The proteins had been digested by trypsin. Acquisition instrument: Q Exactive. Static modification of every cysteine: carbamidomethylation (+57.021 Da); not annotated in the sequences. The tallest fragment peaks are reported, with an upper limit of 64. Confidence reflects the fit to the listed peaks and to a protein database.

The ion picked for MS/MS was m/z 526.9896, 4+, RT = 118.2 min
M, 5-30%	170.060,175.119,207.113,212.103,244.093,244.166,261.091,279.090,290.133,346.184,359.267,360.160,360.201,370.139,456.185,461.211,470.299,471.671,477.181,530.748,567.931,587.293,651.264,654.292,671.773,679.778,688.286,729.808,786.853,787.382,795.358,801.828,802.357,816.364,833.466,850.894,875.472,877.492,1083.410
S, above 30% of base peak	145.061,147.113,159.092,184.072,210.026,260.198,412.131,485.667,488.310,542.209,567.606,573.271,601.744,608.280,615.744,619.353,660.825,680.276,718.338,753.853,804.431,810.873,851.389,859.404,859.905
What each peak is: no assignments
Best hit: no peptide assigned
Precursor neutral mass: 2103.929 Da